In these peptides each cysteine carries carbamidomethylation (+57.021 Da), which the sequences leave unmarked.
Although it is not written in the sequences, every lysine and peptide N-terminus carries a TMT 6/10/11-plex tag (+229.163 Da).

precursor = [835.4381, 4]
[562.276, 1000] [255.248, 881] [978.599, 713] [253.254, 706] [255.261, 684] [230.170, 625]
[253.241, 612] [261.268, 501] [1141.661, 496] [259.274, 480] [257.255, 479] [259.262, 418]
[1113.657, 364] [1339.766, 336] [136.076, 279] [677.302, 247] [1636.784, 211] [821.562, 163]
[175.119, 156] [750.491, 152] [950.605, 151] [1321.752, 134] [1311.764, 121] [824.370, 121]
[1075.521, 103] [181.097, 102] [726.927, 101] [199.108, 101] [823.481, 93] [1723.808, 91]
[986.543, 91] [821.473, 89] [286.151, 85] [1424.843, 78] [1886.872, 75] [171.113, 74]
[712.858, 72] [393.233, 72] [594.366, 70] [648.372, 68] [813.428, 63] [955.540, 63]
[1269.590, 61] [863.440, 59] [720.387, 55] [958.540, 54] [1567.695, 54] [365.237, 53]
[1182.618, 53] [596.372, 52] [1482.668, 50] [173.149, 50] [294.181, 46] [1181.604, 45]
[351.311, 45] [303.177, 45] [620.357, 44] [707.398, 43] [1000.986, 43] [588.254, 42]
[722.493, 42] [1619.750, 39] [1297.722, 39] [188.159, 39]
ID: YKVEYPTLYSPDNEKFN(deam)CVQR 0.99
Mods: deamidation on N17
Formula: C143[13C]12H235N32[15N]3O44S
Calculated mass: 3337.7261 Da
Precursor error: -0.9 ppm
Share of listed intensity explained: 45%
Bond coverage: 14 of 20
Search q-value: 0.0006
From protein: Glutathione S-transferase 3, mitochondrial (MGAL_10B073118, A0A8B6FZP1)
Position in protein: 39-59
Protein's organism: Mytilus galloprovincialis
Measured neutral mass: 3337.723 Da
Residues the ladder does not order: V3-E4, P6-T7, P11-D12, N13-K15, C18-V19
Ion assignments: 136.076 -> immonium Y; 175.119 -> y1; 230.170 -> intact tag; 286.151 -> y2-NH3; 303.177 -> y2; 365.237 -> a1; 393.233 -> b1; 562.276 -> y4; 620.357 -> int KFN(deam); 677.302 -> y5; 712.858 -> y9²⁺; 722.493 -> a2; 726.927 -> b8²⁺; 750.491 -> b2; 813.428 -> int PDNEK; 821.562 -> a3; 824.370 -> y6; 950.605 -> a4; 978.599 -> b4; 1141.661 -> b5; 1311.764 -> a7; 1321.752 -> b7-H2O; 1339.766 -> b7; 1619.750 -> y11-NH3; 1636.784 -> y11; 1723.808 -> y12; 1886.872 -> y13

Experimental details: This sample is of Mytilus galloprovincialis origin. The sample: material: oocytes; multiplexed conditions: seawater control, DMSO 1.5 M, ethylene glycol 1.5 M, each cryoprotectant with flash freezing or monitored slow freezing; fraction: 5. Digested with trypsin. Run on LTQ Orbitrap Elite.